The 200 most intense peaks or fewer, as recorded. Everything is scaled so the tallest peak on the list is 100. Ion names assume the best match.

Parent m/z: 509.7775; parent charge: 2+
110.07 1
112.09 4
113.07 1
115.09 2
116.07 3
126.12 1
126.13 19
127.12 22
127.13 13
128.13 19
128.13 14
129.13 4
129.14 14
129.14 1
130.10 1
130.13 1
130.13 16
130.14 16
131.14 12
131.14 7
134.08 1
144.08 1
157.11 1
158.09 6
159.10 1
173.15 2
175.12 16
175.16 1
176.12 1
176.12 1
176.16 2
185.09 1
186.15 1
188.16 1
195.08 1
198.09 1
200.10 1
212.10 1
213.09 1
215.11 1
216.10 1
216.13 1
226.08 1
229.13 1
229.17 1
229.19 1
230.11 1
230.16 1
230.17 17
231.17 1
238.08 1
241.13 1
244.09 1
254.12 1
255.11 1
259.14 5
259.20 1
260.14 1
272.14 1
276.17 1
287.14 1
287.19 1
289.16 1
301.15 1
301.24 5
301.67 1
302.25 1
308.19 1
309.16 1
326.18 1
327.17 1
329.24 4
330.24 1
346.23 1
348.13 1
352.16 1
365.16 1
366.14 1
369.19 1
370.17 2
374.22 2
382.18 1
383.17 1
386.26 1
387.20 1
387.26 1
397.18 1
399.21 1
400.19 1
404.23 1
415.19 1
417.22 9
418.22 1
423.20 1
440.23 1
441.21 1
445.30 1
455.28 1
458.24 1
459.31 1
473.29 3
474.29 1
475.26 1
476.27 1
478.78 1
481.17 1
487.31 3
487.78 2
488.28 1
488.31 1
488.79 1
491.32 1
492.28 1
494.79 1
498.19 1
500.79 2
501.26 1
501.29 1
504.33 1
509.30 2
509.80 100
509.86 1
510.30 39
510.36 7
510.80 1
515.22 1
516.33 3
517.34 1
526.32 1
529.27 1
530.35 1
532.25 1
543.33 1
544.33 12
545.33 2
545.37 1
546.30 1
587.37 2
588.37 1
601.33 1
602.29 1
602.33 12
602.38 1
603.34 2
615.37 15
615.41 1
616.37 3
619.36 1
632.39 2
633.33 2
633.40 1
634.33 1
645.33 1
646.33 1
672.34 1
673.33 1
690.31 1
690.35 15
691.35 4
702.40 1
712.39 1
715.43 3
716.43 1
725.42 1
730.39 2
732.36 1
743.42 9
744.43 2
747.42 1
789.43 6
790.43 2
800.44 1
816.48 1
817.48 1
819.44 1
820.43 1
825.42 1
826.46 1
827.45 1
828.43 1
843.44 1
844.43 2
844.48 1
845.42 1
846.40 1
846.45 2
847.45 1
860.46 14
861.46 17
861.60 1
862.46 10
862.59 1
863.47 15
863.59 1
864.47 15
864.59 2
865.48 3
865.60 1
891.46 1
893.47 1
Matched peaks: y1 at 175.12 | y2 at 289.16 | y3 at 417.22 | y4 at 532.25 | y5 at 645.33 | y6 at 732.36 | b1 at 287.19 | b2 at 374.22 | b3 at 487.31 | b4 at 602.33 | b5 at 730.39 | y1-H2O at 157.11 | y1-NH3 at 158.09 | y2-NH3 at 272.14 | y3-H2O at 399.21 | y3-NH3 at 400.19 | y4-NH3 at 515.22 | b5-H2O at 712.39 | a1 at 259.20 | a2 at 346.23 | a3 at 459.31 | a5 at 702.40 | precursor-NH3(2+) at 501.26 | immonium R-NH3 at 112.09 | whole tag at 230.17 | reporter at 126.12 | reporter at 126.13 | reporter at 127.12 | reporter at 127.13 | reporter at 128.13 | reporter at 128.13 | reporter at 129.13 | reporter at 129.14 | reporter at 129.14 | reporter at 130.13 | reporter at 130.13 | reporter at 130.14 | reporter at 131.14 | reporter at 131.14 | y1-NH3 isotope at 159.10 | y1 isotope at 176.12 | whole tag isotope at 231.17 | y3 isotope at 418.22 | b3 isotope at 488.31 | b4 isotope at 603.34
Top candidate: [TMT6plex]-GSLDQNR - very high
Modified residues: a TMT 6/10/11-plex tag on the N-terminus | Elemental formula: C38[13C]4H72N13[15N]O15 | Theoretical neutral mass: 1017.5406 Da | Matched intensity: 38% | Cleavages seen: 6 of 6 | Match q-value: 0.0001 | Neutral mass: 1017.540 Da | Order not fixed by the main ion series: none
Further peaks fit a co-eluting peptide: [TMT6plex]-VGSAAQTR [z=2] - y2 at 276.17 | b2 at 386.26 | y3 at 404.23 | b3 at 473.29 | y4 at 475.26 | b4 at 544.33 | y5 at 546.30 | b5 at 615.37 | y6 at 633.33 | y7 at 690.35 | b6 at 743.42

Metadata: The sample is from Mus musculus. The sample: strain: C57BL/6N; sex: male and female mixed in TMT set. Digestion protease: trypsin. Instrument and fragmentation method: Orbitrap Exploris 240, HCD.